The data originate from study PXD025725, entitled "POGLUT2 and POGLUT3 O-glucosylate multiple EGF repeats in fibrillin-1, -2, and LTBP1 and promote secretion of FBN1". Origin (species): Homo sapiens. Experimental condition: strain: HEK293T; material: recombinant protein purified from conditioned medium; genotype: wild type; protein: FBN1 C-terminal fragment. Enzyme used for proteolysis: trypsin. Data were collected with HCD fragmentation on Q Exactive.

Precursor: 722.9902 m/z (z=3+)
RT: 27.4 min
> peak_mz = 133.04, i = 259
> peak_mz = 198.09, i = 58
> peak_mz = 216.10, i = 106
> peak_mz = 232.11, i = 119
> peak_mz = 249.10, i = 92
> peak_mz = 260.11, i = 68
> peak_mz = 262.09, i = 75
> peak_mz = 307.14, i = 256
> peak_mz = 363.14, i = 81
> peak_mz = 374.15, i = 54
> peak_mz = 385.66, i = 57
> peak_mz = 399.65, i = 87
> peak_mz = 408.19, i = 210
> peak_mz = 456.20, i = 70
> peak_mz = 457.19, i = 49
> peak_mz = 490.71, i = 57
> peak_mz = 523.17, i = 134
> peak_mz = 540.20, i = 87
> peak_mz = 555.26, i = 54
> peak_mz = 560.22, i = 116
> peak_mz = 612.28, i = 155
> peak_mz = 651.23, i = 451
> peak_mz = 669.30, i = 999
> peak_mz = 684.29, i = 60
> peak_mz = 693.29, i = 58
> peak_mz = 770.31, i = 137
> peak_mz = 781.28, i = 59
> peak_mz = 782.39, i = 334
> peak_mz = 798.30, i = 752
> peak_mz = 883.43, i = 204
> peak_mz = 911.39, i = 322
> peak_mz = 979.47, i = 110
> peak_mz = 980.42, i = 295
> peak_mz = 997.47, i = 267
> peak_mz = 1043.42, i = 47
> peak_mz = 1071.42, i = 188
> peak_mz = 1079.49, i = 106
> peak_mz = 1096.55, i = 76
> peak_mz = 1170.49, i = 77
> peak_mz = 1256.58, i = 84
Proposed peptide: (-17.03)-QHNC(+57.02)QFLC(+57.02)VNTIGGFTC(+57.02)K
ID confidence: tentative, 50%
Other candidates: (-17.03)-QHNC(+57.02)QFLC(+57.02)VNTLGGFTC(+57.02)K, tentative, 50%
The I/L forms fit the peaks equally well.
Fragment matches, assuming the first: 669.30 (y6), 798.30 (b6), 651.23 (b5), 782.39 (y7), 911.39 (b7), 997.47 (y9), 133.04 (imm(C(cam))), 307.14 (y2), 408.19 (y3), 883.43 (y8), 1071.42 (b8), 612.28 (y5), 770.31 (a6), 523.17 (b4), 232.11 (internal C(+57.02)V-CO), 979.47 (y9-H2O), 216.10 (internal NT), 249.10 (b2), 540.20 (internal HNC(+57.02)Q), 399.65 (b6++), 1256.58 (y11), 363.14 (b3), 1170.49 (b9), 1096.55 (y10), 262.09 (internal TC(+57.02)), 456.20 (b7++), 260.11 (internal C(+57.02)V), 684.29 (b11-H2O++), 781.28 (b6-NH3), 198.09 (internal NT-H2O), 693.29 (b11++), 374.15 (internal C(+57.02)VN), 555.26 (y4), 1043.42 (a8)